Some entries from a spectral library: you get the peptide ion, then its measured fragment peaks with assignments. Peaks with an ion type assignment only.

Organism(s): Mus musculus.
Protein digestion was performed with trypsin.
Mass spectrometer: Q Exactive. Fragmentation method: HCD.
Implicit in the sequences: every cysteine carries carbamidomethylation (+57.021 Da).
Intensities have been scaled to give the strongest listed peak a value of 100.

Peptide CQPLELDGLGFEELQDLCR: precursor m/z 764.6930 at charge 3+
pic 175.119 intensité 40 <y1>
pic 177.102 intensité 40 <int(GF-CO)>
pic 183.149 intensité 14 <int(PL-CO)>
pic 205.097 intensité 22 <int(GF)>
pic 211.144 intensité 12 <int(PL)>
pic 241.081 intensité 16 <int(EE-H2O)>
pic 242.150 intensité 20 <int(LQ)>
pic 259.092 intensité 14 <int(EE)>
pic 277.119 intensité 26 <int(FE)>
pic 289.096 intensité 43 <b2>
pic 335.150 intensité 44 <y2>
pic 339.202 intensité 10 <int(QPL)>
pic 340.185 intensité 50 <int(PLE)>
pic 431.207 intensité 10 <y3-NH3>
pic 448.233 intensité 69 <y3>
pic 453.272 intensité 20 <int(PLEL)>
pic 563.261 intensité 88 <y4>
pic 568.297 intensité 31 <int(PLELD)>
pic 625.320 intensité 12 <int(PLELDG)>
pic 628.276 intensité 35 <b5>
pic 674.292 intensité 22 <y5-NH3>
pic 691.319 intensité 100 <y5>
pic 741.359 intensité 13 <b6>
pic 804.403 intensité 81 <y6>
pic 895.396 intensité 16 <b8-H2O>
pic 913.409 intensité 42 <b8>
pic 915.427 intensité 11 <y7-H2O>
pic 933.443 intensité 78 <y7>
pic 1026.495 intensité 13 <b9>
pic 1044.486 intensité 15 <y8-H2O>
pic 1062.491 intensité 82 <y8>
pic 1065.505 intensité 11 <b10-H2O>
pic 1083.513 intensité 18 <b10>
pic 1209.561 intensité 19 <y9>
pic 1266.575 intensité 54 <y10>
Certainty: 99%

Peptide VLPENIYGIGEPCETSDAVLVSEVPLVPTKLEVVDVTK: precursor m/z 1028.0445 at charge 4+
pic 298.138 intensité 8 <int(VSE-H2O)>
pic 310.211 intensité 19 <b3>
pic 316.149 intensité 19 <int(VSE)>
pic 327.201 intensité 5 <int(PTK)>
pic 341.144 intensité 24 <int(PEN)>
pic 347.228 intensité 10 <y3>
pic 375.150 intensité 6 <int(TSDA)>
pic 387.131 intensité 25 <int(EPC)>
pic 391.195 intensité 8 <int(NIY)>
pic 415.216 intensité 8 <int(VSEV)>
pic 454.229 intensité 32 <int(LPEN)>
pic 462.253 intensité 5 <y4>
pic 488.180 intensité 21 <int(PCET)>
pic 536.269 intensité 8 <b5-NH3>
pic 553.298 intensité 9 <b5>
pic 561.324 intensité 5 <y5>
pic 614.859 intensité 13 <y11++>
pic 617.290 intensité 17 <int(PENIY)>
pic 638.387 intensité 5 <a6>
pic 649.353 intensité 13 <b6-NH3>
pic 660.390 intensité 5 <y6>
pic 664.396 intensité 7 <y12++>
pic 664.897 intensité 8 <y12++ isotope>
pic 666.381 intensité 25 <b6>
pic 674.312 intensité 9 <int(PENIYG)>
pic 690.239 intensité 27 <int(PCETSD)>
pic 769.462 intensité 68 <y14++>
pic 812.414 intensité 6 <b7-NH3>
pic 829.442 intensité 10 <b7>
pic 883.514 intensité 7 <y16++>
pic 886.462 intensité 14 <b8>
pic 902.505 intensité 8 <y8>
pic 927.029 intensité 27 <y17++>
pic 976.561 intensité 16 <y18++>
pic 999.547 intensité 28 <b9>
pic 1033.111 intensité 14 <y19++>
pic 1082.627 intensité 9 <y20++>
pic 1168.583 intensité 8 <b11-NH3>
pic 1185.611 intensité 18 <b11>
pic 1228.714 intensité 92 <y11>
pic 1537.920 intensité 100 <y14>
Certainty: 99%